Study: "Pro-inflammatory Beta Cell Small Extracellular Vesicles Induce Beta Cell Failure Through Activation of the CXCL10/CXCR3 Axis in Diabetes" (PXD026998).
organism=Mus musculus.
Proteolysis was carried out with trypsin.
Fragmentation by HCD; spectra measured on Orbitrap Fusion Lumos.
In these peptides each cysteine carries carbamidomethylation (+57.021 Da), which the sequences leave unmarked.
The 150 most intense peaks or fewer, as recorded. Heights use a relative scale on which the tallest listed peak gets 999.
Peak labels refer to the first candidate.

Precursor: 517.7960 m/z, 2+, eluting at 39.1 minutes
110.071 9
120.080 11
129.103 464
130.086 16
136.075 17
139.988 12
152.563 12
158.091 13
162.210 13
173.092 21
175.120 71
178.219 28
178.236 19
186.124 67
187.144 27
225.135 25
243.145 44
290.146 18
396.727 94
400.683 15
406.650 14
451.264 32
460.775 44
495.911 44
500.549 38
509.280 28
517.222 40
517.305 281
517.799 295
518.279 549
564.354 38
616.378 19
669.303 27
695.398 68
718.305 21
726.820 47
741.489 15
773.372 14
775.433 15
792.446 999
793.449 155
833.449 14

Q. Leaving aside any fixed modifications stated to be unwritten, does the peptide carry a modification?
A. None.

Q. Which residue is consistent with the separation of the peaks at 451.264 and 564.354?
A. With a residue mass of 113.084, leucine or isoleucine (L/I) matches the gap of 113.090.

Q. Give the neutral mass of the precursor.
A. A neutral mass of 1033.577 Da follows from (m/z − 1.00728) × 2.

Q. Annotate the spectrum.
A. y1 (175.120) | y3 (451.264) | y4 (564.354) | y5 (695.398) | y6 (792.446) | y6^2+ (396.727) | y7^2+ (460.775) | b3 (243.145) | y1-NH3 (158.091) | b3-H2O (225.135) | p-NH3^2+ (509.280) | p^2+ (517.799) | internal-GK (186.124) | imm. Y (136.075) | y6 iso1 (793.449)

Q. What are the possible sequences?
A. GGKPMIIYR
Chance of being right: 0.99

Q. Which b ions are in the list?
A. b3.

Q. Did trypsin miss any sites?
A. No missed sites.

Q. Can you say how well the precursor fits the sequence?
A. The mass error is +3.1 ppm, as the calculated m/z is 517.7944.